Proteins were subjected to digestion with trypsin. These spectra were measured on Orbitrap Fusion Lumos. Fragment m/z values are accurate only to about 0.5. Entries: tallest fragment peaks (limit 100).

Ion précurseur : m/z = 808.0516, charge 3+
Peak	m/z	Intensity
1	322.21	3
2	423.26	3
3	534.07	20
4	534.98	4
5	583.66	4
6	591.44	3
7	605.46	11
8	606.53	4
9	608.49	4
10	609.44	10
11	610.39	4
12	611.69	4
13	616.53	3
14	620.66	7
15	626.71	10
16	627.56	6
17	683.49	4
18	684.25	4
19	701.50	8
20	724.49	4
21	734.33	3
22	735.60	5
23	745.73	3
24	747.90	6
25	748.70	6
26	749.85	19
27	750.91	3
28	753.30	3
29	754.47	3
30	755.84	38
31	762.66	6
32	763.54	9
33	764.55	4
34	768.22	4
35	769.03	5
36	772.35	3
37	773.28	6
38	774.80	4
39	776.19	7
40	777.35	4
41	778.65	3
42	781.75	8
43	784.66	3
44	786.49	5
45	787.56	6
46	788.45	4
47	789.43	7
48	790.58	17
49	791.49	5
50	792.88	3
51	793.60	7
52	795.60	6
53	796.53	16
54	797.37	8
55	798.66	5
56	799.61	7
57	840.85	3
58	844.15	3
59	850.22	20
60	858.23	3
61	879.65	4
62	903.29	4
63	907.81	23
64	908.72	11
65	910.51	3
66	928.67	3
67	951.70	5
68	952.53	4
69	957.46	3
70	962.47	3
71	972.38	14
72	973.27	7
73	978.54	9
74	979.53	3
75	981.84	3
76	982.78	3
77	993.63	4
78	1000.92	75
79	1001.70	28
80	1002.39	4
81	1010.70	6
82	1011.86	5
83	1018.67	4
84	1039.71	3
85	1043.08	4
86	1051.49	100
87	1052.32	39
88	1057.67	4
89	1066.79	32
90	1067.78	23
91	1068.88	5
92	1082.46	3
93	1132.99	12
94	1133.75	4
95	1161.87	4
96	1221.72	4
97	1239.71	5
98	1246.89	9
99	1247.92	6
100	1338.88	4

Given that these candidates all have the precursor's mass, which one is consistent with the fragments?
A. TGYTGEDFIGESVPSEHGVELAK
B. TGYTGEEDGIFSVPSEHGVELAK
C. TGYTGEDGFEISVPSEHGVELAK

C fits best.

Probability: 99%
Labelled peaks: 616.53 is y6 | 1066.79 is y10 | 534.07 is y10^2 | 850.22 is y16^2 | 907.81 is y17^2 | 605.46 is y17^3 | 972.38 is y18^2 | 1000.92 is y19^2 | 1051.49 is y20^2 | 1132.99 is y21^2 | 755.84 is y21^3 | 322.21 is b3 | 423.26 is b4 | 609.44 is b6 | 724.49 is b7 | 928.67 is b9 | 1057.67 is b10 | 763.54 is b8-18 | 610.39 is b6 iso1 | 764.55 is b8-18 iso1 | 1067.78 is y10 iso1